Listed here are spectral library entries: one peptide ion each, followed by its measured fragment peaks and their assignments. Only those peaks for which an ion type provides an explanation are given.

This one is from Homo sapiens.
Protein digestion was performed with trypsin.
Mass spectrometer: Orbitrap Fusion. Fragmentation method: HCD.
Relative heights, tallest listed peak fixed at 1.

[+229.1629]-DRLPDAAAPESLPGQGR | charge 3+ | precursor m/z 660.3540
175.118 0.424 <y1>; 199.107 0.180 <int PE-CO>; 213.086 0.161 <int PD>; 227.102 0.247 <int PE>; 230.169 0.158 <tag ion>
251.152 0.264 <b2²⁺>; 283.139 0.165 <int PGQ>; 296.123 0.122 <int PES-H2O>; 314.135 0.266 <int PES>; 413.733 0.993 <b5²⁺>
417.219 0.113 <y4>; 449.253 0.291 <b6²⁺>; 484.275 0.121 <b2-NH3>; 484.770 0.493 <b7²⁺>; 497.244 0.304 <y5-NH3>
514.272 1.000 <y5>; 520.289 0.408 <b8²⁺>; 597.354 0.266 <b3-NH3>; 627.357 0.128 <y6>; 633.338 0.221 <b10²⁺>
667.846 0.172 <b11-H2O²⁺>; 676.852 0.175 <b11²⁺>; 714.387 0.454 <y7>; 809.437 0.222 <b5-NH3>; 826.459 0.244 <b5>
843.430 0.265 <y8>; 940.485 0.838 <y9>; 968.532 0.192 <b7>; 1039.571 0.266 <b8>; 1153.594 0.275 <y12>
Certainty: 99%

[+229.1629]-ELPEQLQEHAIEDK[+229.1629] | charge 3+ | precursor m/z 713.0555
181.108 0.089 <int HA-CO>; 209.103 0.269 <int HA>; 227.101 0.091 <int PE>; 230.170 0.735 <tag ion>; 239.114 0.050 <int EH-CO>
242.150 0.123 <int QL>; 249.098 0.106 <int EH-H2O>; 258.108 0.080 <int EQ>; 267.108 0.157 <int EH>; 331.216 0.122 <a1>
338.146 0.089 <int EHA>; 355.161 0.200 <int PEQ>; 358.212 0.090 <y4-H2O²⁺>; 359.211 0.448 <b1>; 376.275 0.824 <y1>
444.301 0.145 <a2>; 468.243 0.050 <int LPEQ>; 471.265 0.214 <y6²⁺>; 472.295 1.000 <b2>; 491.301 0.378 <y2>
569.349 0.051 <b3>; 602.332 0.079 <y3-H2O>; 620.344 0.734 <y3>; 658.837 0.047 <b9-NH3²⁺>; 667.349 0.239 <b9²⁺>
670.394 0.096 <a4>; 698.390 0.625 <b4>; 702.865 0.145 <b10²⁺>; 715.421 0.098 <y4-H2O>; 733.427 0.918 <y4>
798.454 0.166 <a5>; 804.464 0.934 <y5>; 826.449 0.992 <b5>; 833.430 0.048 <y12²⁺>; 939.532 0.451 <b6>
941.524 0.367 <y6>; 1039.589 0.062 <a7>; 1052.553 0.047 <y7-H2O>; 1067.592 0.333 <b7>; 1070.571 0.136 <y7>
1168.639 0.083 <a8>; 1179.603 0.061 <b8-NH3>; 1181.602 0.059 <y8-NH3>; 1196.632 0.532 <b8>
Certainty: 99%

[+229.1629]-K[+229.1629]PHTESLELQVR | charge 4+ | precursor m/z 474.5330
158.092 0.217 <y1-NH3>; 175.119 0.649 <y1>; 230.170 0.873 <tag ion>; 235.119 0.121 <int PH>; 242.150 0.123 <int LQ>
257.160 0.129 <y2-NH3>; 274.187 0.242 <y2>; 274.518 0.206 <b3³⁺>; 294.217 0.478 <b1²⁺>; 308.201 0.273 <b4³⁺>
342.743 0.270 <b2²⁺>; 351.213 0.122 <b5³⁺>; 380.224 0.188 <b6³⁺>; 385.218 0.215 <y3-NH3>; 402.245 0.460 <y3>
411.273 1.000 <b3²⁺>; 452.793 0.168 <b4-H2O²⁺>; 461.797 0.208 <b4²⁺>; 515.329 0.827 <y4>; 526.317 0.538 <b5²⁺>
560.828 0.462 <b6-H2O²⁺>; 569.833 0.510 <b6²⁺>; 587.429 0.239 <b1>; 644.371 0.792 <y5>; 690.896 0.146 <b8²⁺>
757.452 0.216 <y6>; 844.487 0.356 <y7>
Certainty: 99%